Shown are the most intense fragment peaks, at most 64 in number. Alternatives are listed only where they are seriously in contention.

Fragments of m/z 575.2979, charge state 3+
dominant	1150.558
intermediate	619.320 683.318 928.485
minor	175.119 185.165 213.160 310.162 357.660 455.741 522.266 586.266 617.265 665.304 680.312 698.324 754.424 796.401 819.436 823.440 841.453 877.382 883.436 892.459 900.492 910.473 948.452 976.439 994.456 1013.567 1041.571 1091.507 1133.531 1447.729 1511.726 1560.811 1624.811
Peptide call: VLSRPNSSSLPTM[Oxidation]YR, confident, 99%
Formula: C73H122N22O24S
Monoisotopic mass: 1722.8723 Da
Mass error: -0.3 ppm
Share of listed intensity explained: 54%
Cleavages seen: 8 of 14
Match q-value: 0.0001
Protein: Prohibitin (LOC113495703, A0A7E5VQE8)
Protein positions: 109-123
Taxon: Trichoplusia ni
Order not shown by the fragments: S3-S7, T12-Y14
Interpreted peaks:
y5: 683.318
y5-CH4SO: 619.320
b9: 928.485
y13: 1511.726
b9-H2O: 910.473
y13-CH4SO: 1447.729
b10: 1041.571
a10: 1013.567
y14: 1624.811
a2: 185.165
y1: 175.119
a9: 900.492
y14-CH4SO: 1560.811
y4: 586.266
y7-CH4SO: 819.436
y7: 883.436
b2: 213.160
b8-H2O: 823.440
y6: 796.401
y4-CH4SO: 522.266
b8: 841.453
b9-H2O++: 455.741
y5-H2O: 665.304
b7: 754.424

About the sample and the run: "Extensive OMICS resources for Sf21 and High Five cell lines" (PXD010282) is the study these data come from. Organisms in this study: Spodoptera frugiperda and Trichoplusia ni. Recorded for this sample: strain: High Five; material: cells; extract: tryptic peptides, high pH reversed-phase prefractionated; method: MaxQuant Andromeda peak list, HCD FTMS. The peptides come from proteins digested with trypsin. Fragment peaks have been charge-reduced to 1+ wherever their charge could be determined.